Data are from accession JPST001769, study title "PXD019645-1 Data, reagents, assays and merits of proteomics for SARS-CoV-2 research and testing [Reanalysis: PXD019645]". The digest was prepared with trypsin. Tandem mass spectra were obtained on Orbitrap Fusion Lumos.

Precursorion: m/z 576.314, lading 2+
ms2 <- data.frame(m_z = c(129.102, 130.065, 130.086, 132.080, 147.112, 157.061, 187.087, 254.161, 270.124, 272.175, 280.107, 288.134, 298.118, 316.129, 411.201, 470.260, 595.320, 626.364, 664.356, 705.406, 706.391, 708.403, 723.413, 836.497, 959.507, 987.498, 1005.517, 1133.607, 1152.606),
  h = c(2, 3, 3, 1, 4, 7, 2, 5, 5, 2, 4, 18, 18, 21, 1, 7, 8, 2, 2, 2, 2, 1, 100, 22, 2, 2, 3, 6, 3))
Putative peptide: EWIPRPPEK (0.99)
Elemental formula: C54H82N14O14 | Bond coverage: 5 of 8 | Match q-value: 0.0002 | Observed mass: 1150.613 Da | Stretches of unproven order: E1-W2, P6-E8
Matched peaks:
723.413,y6
836.497,y7
316.129,b2
298.118,b2-H2O
288.134,a2
470.260,y4
254.161,int. PR
147.112,y1
130.086,y1-NH3
1005.517,b8
626.364,y5
706.391,y6-NH3
705.406,y6-H2O
129.102,y1-H2O
987.498,b8-H2O
664.356,b5-H2O
411.201,b3-H2O